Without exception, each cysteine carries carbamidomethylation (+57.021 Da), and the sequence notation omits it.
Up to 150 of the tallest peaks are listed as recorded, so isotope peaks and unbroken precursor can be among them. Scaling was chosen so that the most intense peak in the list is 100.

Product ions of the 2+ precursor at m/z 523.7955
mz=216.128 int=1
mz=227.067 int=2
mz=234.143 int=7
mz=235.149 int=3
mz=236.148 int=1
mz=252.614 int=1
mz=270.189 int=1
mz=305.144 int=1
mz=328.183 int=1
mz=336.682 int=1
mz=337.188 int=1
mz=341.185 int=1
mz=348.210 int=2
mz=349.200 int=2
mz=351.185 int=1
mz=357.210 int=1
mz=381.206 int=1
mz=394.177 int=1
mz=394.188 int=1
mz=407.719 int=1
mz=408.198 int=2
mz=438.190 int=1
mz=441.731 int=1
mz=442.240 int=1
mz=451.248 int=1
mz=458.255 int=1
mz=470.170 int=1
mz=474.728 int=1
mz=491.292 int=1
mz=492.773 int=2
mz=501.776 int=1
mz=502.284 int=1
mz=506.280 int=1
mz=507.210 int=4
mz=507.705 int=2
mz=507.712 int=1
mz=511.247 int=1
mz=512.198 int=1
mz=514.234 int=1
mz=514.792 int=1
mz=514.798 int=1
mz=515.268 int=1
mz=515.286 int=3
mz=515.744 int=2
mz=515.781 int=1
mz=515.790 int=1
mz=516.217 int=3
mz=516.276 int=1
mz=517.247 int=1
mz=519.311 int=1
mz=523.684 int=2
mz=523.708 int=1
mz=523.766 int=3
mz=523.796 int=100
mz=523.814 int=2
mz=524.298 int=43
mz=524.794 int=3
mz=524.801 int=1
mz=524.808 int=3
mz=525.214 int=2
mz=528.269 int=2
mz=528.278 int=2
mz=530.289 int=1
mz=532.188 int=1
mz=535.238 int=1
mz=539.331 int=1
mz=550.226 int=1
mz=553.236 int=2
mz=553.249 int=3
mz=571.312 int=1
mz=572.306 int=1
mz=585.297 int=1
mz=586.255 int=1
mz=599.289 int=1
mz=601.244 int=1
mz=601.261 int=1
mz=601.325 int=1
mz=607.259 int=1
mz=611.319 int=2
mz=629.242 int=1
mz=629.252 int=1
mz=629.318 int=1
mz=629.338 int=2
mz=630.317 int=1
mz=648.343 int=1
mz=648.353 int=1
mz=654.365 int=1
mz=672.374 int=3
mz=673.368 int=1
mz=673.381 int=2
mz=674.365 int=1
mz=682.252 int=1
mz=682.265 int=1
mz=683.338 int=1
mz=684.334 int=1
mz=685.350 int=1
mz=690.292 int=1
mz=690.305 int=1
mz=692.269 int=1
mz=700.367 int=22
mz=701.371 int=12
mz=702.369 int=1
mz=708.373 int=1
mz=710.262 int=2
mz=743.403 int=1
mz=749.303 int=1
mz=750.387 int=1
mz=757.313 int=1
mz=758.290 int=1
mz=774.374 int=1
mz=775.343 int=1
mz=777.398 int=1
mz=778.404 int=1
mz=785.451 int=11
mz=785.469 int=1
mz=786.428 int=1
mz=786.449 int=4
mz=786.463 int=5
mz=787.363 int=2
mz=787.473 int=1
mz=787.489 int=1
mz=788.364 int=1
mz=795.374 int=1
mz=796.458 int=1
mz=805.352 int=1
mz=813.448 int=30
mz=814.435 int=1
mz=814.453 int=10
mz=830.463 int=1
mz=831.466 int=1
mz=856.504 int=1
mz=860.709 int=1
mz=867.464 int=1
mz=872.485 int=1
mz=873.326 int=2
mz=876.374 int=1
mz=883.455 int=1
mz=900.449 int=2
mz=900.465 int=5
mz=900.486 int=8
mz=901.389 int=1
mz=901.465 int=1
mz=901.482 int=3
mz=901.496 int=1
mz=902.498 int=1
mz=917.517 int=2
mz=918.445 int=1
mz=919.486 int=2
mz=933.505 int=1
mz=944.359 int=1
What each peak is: 234.143: y2, 519.311: y5, 648.353: y6, 777.398: y7, 933.505: y8, 270.189: b2, 528.278: b4, 629.318: b5, 700.367: b6, 813.448: b7, 900.486: b8, 458.255: y8-H2O++, 511.247: b4-NH3, 611.319: b5-H2O, 683.338: b6-NH3, 883.455: b8-NH3, 441.731: b8-H2O++, 601.325: a5, 785.451: a7, 872.485: a8, 514.792: p-H2O++, 515.286: p-NH3++, 523.796: p++, 515.790: p-NH3++ iso1, 524.298: p++ iso1, 524.801: p++ iso2, 630.317: b5 iso1, 684.334: b6-NH3 iso1, 701.371: b6 iso1, 702.369: b6 iso2, 778.404: y7 iso1, 786.449: a7 iso1, 814.453: b7 iso1, 901.482: b8 iso1
Ranking:
#1 LREETAISK [99%]
Monoisotopic mass: 1045.5768 Da; Explained intensity: 64%; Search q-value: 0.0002; Neutral mass: 1045.576 Da; Order not fixed by the main ion series: none

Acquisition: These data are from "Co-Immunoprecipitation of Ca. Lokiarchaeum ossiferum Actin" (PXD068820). Sample: Candidatus Lokiarchaeum ossiferum. The sample: material: formaldehyde-crosslinked cell lysate; treatment: IgG beads (control); extract: immunoprecipitation, on-bead digest. The proteins had been digested by trypsin. Data were collected on timsTOF HT.